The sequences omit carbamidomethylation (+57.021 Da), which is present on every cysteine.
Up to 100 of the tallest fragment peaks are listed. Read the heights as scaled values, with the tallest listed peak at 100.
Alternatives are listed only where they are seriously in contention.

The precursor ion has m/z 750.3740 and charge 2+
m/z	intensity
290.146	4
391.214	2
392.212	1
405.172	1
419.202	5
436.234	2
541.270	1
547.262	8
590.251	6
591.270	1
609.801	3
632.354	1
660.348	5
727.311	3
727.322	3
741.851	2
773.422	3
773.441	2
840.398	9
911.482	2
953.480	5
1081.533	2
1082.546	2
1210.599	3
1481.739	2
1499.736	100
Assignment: [-17.0265]-QAVHQILHGQDDR
P(correct): 0.99
Could also be: none in contention
Mods: cyclisation to pyroglutamate on the N-terminus
Formula: C63H98N22O21
Calculated mass: 1498.7277 Da
Cleavages seen: 8 of 12
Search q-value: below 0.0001
Source protein: Phospho-2-dehydro-3-deoxyheptonate aldolase (CCNA_01463, A0A0H3C6M7)
Position in protein: 52-64
Precursor neutral mass: 1498.733 Da
Order not fixed by the main ion series: Q1-V3, G9-Q10, D12-R13
Fragment matches:
mz,ion
290.146,y2
405.172,y3
590.251,y5
727.311,y6
840.398,y7
953.480,y8
1081.533,y9
541.270,y9 2+
609.801,y10 2+
419.202,b4
547.262,b5
660.348,b6
773.422,b7
1210.599,b11
632.354,a6
741.851,precursor-NH3 2+
1499.736,precursor
1082.546,y9 iso1

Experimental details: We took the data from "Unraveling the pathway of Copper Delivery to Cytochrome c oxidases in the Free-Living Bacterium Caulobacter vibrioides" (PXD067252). Source organism: Caulobacter vibrioides NA1000. Sample conditions: strain: NA1000; material: whole cells. Peptides were generated by digestion with trypsin. Measured on timsTOF Pro.